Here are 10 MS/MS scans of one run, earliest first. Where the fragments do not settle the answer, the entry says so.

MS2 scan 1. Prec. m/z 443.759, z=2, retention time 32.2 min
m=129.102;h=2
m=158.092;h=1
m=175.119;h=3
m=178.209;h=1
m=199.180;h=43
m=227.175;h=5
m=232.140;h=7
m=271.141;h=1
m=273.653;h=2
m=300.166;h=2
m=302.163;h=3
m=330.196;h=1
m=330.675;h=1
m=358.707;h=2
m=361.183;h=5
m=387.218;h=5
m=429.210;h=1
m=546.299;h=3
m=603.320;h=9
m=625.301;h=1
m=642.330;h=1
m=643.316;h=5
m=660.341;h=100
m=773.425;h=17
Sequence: LIGK[GG]EGR, probability 0.99
Theoretical neutral mass: 885.5032 Da
Interpreted peaks:
y1	175.119
y2	232.140
y3	361.183
y4	603.320
y4++	302.163
y5	660.341
y5++	330.675
y6	773.425
y6++	387.218
b2	227.175
y1-NH3	158.092
y5-H2O	642.330
y5-NH3	643.316
a2	199.180
int. GK[GG]	300.166
int. GK[GG]E	429.210

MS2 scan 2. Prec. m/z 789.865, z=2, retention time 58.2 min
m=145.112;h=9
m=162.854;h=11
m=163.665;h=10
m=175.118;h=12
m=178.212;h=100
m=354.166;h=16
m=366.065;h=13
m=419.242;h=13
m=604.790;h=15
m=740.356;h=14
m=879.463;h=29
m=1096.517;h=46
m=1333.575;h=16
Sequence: [Gln->pyro-Glu]-QELEGC[Carbamidomethyl]YEK[GG]VAR, probability 0.90
Theoretical neutral mass: 1577.7144 Da | From protein: Angiomotin (AMOT, Q4VCS5)
Interpreted peaks:
y1	175.118
y6	879.463
y8	1096.517
b3	354.166
b10	1333.575

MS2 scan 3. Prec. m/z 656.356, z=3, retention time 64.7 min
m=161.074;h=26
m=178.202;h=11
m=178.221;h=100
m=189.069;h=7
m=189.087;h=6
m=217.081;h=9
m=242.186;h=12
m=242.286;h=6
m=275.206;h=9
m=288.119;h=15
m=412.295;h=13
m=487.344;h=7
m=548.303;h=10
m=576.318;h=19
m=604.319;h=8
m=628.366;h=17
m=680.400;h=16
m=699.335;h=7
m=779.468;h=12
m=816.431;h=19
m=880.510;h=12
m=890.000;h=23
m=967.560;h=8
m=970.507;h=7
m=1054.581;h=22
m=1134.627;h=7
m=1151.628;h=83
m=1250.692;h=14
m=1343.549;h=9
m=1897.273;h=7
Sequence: GMSEALKVPSSTVEYLKK, probability 0.99
Theoretical neutral mass: 1966.0445 Da | From protein: Mth938 domain-containing protein (AAMDC, Q9H7C9)
Interpreted peaks:
y2	275.206
y5	680.400
y6	779.468
y7	880.510
y8	967.560
y9	1054.581
y10	1151.628
y10++	576.318
y11	1250.692
y16++	890.000
b2	189.069
b8	816.431
a2	161.074
int. ST	189.087
int. SE	217.081
int. LK	242.186
int. SEA	288.119
int. ALKV	412.295

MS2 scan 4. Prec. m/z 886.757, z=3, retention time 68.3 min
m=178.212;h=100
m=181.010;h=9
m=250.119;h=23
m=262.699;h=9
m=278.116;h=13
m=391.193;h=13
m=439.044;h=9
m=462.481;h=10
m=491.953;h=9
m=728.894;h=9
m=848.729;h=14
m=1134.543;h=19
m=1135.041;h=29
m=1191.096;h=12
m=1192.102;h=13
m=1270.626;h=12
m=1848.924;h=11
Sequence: NYIYEDAYDKLSPENEPDLK[GG]K, probability 0.45 / NYIYEDAYDKLSPENEPDLKK[GG], probability 0.10
Interpreted peaks under the best match:
y10	1270.626
y18++	1134.543
y19++	1191.096
b2	278.116
b3	391.193
a2	250.119
y18++ M+1	1135.041

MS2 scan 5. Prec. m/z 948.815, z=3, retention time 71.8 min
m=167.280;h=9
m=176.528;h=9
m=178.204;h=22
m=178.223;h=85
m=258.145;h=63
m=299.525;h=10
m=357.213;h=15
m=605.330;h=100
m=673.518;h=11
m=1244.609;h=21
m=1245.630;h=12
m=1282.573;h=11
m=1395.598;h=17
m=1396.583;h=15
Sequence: SGLVPQQIK[GG]VATLNSEEESDPPTYK, probability 0.60
Interpreted peaks:
y5	605.330
y12	1395.598
y21++	1244.609
b3	258.145
b4	357.213

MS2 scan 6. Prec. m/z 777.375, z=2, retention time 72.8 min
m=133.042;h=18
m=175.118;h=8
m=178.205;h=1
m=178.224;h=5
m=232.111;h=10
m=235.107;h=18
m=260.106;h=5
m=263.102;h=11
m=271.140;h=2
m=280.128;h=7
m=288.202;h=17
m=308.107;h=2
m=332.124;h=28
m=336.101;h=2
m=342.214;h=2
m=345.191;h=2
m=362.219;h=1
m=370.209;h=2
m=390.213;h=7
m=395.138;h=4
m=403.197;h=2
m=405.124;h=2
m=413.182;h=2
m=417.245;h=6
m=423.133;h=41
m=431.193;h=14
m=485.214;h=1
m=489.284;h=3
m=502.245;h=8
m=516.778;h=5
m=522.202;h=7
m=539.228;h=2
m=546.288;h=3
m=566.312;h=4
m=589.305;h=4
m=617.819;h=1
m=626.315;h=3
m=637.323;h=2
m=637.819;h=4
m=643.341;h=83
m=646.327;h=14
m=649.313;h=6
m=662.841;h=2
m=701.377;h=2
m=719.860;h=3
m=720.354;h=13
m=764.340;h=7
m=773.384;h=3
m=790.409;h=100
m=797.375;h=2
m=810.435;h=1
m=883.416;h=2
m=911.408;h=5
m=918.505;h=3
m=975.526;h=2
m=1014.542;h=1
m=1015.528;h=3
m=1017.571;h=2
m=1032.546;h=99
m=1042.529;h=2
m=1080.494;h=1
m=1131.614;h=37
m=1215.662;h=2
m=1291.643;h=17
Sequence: DFC[Carbamidomethyl]VK[GG]FPEEIR, probability 0.99
Theoretical neutral mass: 1552.7344 Da | From protein: Lateral signaling target protein 2 homolog (ZFYVE28, Q9HCC9)
Interpreted peaks:
y1	175.118
y2	288.202
y3	417.245
y4	546.288
y5	643.341
y6	790.409
y7	1032.546
y7++	516.778
y8	1131.614
y8++	566.312
y9	1291.643
y9++	646.327
y10++	719.860
b2	263.102
b3	423.133
b4	522.202
b5	764.340
b6	911.408
y5-NH3	626.315
y6-NH3	773.384
y7-H2O	1014.542
y7-NH3	1015.528
y9-H2O++	637.323
y9-NH3++	637.819
b3-H2O	405.124
a2	235.107
a3	395.138
a6	883.416
int. C[Carbamidomethyl]V-CO	232.111
int. C[Carbamidomethyl]V	260.106
int. FC[Carbamidomethyl]	308.107
int. VK[GG]	342.214
int. K[GG]F-CO	362.219
int. K[GG]F	390.213
int. VK[GG]F	489.284
int. C[Carbamidomethyl]VK[GG]	502.245
int. FC[Carbamidomethyl]VK[GG]	649.313
Imm-C(cam)	133.042

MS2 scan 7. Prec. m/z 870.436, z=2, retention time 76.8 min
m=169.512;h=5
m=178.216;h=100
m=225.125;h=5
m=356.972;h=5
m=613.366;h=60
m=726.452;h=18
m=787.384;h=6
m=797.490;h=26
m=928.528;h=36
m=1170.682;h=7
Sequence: [Gln->pyro-Glu]-QAEEEK[GG]MALPELVR, probability 0.90
Theoretical neutral mass: 1738.8560 Da | From protein: Ubiquitin carboxyl-terminal hydrolase 5 (USP5, P45974)
Interpreted peaks:
y5	613.366
y6	726.452
y7	797.490
y8	928.528
y9	1170.682

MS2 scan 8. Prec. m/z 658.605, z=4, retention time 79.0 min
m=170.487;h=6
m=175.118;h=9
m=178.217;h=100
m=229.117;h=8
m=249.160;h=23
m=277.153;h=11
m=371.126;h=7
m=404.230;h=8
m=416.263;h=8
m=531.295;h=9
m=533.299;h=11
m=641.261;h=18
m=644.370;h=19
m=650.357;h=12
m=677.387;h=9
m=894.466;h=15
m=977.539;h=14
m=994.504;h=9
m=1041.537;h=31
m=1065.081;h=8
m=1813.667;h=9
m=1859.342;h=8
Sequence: LM[Oxidation]EIYQEK[GG]LYRPPPVLDALGR, probability 0.90
Theoretical neutral mass: 2630.3890 Da | From protein: Stalled ribosome sensor GCN1 (GCN1, Q92616)
Interpreted peaks:
y1	175.118
y4	416.263
y5	531.295
y6	644.370
y12++	677.387
y17++	1065.081
b15++	994.504

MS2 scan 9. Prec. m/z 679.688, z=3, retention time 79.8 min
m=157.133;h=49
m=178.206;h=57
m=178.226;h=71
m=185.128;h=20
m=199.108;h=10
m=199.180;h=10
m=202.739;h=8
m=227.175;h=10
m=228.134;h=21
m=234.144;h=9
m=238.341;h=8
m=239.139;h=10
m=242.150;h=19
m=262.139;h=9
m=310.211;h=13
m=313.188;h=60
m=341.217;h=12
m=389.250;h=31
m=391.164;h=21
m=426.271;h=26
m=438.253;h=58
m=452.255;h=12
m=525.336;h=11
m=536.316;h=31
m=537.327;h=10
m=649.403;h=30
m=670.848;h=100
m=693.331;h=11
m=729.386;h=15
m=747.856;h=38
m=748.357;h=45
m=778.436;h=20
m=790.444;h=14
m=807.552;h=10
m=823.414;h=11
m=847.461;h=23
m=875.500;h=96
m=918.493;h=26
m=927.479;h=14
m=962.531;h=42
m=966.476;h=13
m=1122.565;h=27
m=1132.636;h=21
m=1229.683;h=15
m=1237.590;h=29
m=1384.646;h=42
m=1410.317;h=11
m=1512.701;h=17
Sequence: ALQLVQFDC[Carbamidomethyl]SPELFK[GG]K, probability 0.98
Theoretical neutral mass: 2036.0401 Da | From protein: E3 SUMO-protein ligase PIAS4 (PIAS4, Q8N2W9)
Interpreted peaks:
y2	389.250
y3	536.316
y4	649.403
y5	778.436
y6	875.500
y6++	438.253
y7	962.531
y8	1122.565
y9	1237.590
y10	1384.646
y11	1512.701
b2	185.128
b3	313.188
b4	426.271
b5	525.336
y11-H2O++	747.856
y11-NH3++	748.357
a2	157.133
int. VQ	228.134
int. LQ	242.150
int. QLV	341.217
int. QFD	391.164

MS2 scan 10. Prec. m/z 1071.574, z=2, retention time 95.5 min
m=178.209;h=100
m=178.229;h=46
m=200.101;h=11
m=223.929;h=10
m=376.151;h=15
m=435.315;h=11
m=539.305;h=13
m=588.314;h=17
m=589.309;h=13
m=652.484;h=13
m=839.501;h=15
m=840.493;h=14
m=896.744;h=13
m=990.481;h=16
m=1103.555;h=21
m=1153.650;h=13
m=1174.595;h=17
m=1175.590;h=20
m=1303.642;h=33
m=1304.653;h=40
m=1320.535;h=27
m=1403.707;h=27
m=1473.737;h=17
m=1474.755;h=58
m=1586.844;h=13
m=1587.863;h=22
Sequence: AIEK[GG]LAVEALSSLDGDLAGR, probability 0.90
Theoretical neutral mass: 2141.1328 Da | From protein: Creatine kinase B-type (CKB, P12277)
Interpreted peaks:
y6	588.314
y10	990.481
y11	1103.555
y12	1174.595
y13	1303.642
y15	1473.737
y16	1586.844
b7	839.501
y12 M+1	1175.590
y13 M+1	1304.653

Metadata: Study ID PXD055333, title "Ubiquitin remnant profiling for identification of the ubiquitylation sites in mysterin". The sample derives from Homo sapiens. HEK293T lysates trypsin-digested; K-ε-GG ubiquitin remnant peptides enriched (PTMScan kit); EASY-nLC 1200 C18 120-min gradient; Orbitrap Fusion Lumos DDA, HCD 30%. The sample: strain: HEK293T; material: cells; genotype: mysterin RING finger and ATPase mutant (H4014N/K2426A/K2775A) overexpression; extract: K-ε-GG ubiquitin remnant peptide enrichment. The peptides come from proteins digested with trypsin. Run on Orbitrap Fusion Lumos, fragmented with HCD.